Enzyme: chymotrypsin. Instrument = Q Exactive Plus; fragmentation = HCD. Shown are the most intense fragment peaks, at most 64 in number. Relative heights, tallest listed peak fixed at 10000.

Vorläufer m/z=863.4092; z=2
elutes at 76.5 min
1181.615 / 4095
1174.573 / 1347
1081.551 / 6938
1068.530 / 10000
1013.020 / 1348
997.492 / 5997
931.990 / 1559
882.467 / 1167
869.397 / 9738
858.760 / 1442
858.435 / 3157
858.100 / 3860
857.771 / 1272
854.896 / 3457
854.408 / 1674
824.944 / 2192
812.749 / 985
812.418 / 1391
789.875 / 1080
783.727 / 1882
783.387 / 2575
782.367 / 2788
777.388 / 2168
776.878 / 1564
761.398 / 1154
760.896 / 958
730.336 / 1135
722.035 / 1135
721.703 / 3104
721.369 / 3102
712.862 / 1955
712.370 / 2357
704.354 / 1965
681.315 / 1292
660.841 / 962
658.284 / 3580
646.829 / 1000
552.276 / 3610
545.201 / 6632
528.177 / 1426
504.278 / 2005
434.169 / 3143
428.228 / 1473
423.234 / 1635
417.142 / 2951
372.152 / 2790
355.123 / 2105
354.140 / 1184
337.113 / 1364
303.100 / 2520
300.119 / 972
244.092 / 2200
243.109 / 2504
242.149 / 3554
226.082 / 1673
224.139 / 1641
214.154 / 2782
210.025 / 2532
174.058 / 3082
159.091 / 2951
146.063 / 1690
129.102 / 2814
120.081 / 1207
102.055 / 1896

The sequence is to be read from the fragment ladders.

For precursor m/z 863.4092 and charge 2+: neutral mass 1724.804 Da.

We read the y series from the C-terminus, starting from water plus a proton (19.018):
y 423.234: +404.216 = residues left unassigned
y 552.276: +129.042 = E
y 681.315: +129.039 = E
y 782.367: +101.052 = T
y 869.397: +87.030 = S
y 997.492: +128.095 = K
y 1068.530: +71.038 = A
y 1181.615: +113.085 = L/I
From the last y ion to the whole peptide (MH+): 544.20 = residues left unassigned

b-ion series, N-terminus onward, starting at 1.007 (a proton):
b1 174.058: +173.051 = M with the terminal +42.01
b2 303.100: +129.042 = E
b3 417.142: +114.042 = N
b4 545.201: +128.059 = Q
b5 658.284: +113.083 = L/I

So far the sequence reads (+42.01)-MENQLAKSTEE{404.216}, with masses in place of the unread parts. Each L may be isoleucine.

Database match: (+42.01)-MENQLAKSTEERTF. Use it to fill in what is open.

RTF weighs 404.217, for the gap of 404.216.
The whole peptide comes to 1724.804 Da, against 1724.804 measured.

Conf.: near certain, 99%
Interpreted peaks:
m/z 102.055: Imm-E
m/z 120.081: Imm-F
m/z 146.063: a1
m/z 174.058: b1
m/z 214.154: internal QL-CO
m/z 226.082: internal EN-H2O
m/z 242.149: internal QL
m/z 243.109: internal NQ
m/z 244.092: internal EN
m/z 303.100: b2
m/z 354.140: internal ENQ-H2O
m/z 372.152: internal ENQ
m/z 417.142: b3
m/z 423.234: y3
m/z 528.177: b4-NH3
m/z 545.201: b4
m/z 552.276: y4
m/z 646.829: y11-NH3++
m/z 658.284: b5
m/z 681.315: y5
m/z 776.878: y13++
m/z 782.367: y6
m/z 854.408: p-H2O++
m/z 854.896: p-NH3++
m/z 869.397: y7
m/z 997.492: y8
m/z 1068.530: y9
m/z 1181.615: y10